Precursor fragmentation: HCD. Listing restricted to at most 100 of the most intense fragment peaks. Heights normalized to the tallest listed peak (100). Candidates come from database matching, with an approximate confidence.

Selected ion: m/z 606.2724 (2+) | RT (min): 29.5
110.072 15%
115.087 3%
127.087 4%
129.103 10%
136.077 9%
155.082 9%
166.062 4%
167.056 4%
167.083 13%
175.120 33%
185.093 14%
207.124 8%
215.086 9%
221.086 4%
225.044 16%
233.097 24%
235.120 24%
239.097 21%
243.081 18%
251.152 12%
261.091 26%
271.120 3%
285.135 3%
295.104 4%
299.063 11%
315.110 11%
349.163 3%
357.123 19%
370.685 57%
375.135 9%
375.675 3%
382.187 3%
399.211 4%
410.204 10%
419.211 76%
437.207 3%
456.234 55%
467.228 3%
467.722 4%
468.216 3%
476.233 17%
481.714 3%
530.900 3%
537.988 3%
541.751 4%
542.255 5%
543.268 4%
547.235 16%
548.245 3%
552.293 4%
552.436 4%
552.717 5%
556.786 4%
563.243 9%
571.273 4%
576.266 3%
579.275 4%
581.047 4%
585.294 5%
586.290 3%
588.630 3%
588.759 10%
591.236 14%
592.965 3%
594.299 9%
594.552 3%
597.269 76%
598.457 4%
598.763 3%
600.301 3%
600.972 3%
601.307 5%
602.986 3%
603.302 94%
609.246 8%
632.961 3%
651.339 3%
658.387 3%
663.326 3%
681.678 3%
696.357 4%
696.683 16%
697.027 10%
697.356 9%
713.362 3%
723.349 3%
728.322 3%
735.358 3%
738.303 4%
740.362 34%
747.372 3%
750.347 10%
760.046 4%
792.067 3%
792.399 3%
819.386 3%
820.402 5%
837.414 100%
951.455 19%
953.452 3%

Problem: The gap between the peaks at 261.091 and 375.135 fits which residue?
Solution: Observed difference: 114.044. Matching residue: asparagine (N). Residue mass: 114.043.

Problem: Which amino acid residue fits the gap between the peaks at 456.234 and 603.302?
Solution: Difference 147.068, in line with phenylalanine (F) (residue mass 147.068).

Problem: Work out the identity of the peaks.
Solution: y1 +R (175.120), y3 +SH (399.211), y4 +G (456.234), y5 +F (603.302), y6 +H (740.362), y6(2+) (370.685), y7 +P (837.414), y7(2+) (419.211), y8 +N (951.455), y8(2+) (476.233), y9(2+) +M (541.751), b2 +EM (261.091), b3 +N (375.135), b5 +PH (609.246), y3-NH3 (382.187), y5-H2O (585.294), y7-H2O(2+) (410.204), y8-H2O(2+) (467.228), y8-NH3(2+) (467.722), b2-H2O (243.081), b3-H2O (357.123), b5-H2O (591.236), b6-H2O (738.303), a2 (233.097), prec-H2O(2+) (597.269), int PH-CO (207.124), int PH (235.120), int HF (285.135), int NPH (349.163), imm(H) (110.072), y9(2+)+i (542.255)

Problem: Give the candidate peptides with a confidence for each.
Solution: EMNPHFGSHR
ID confidence: confident
Also possible: none in contention

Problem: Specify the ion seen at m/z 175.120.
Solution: The ion observed at m/z 175.120 is y1. It represents the last residue (R), charge 1+.

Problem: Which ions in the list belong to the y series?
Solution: y1, y3, y4, y5, y6, y7, y8 and y9.

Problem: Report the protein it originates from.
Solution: ATP-dependent RNA helicase A (DHX9, Q08211), residues 671 to 680.

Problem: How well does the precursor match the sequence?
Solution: The deviation from the calculated m/z of 606.2724 is +0.1 ppm.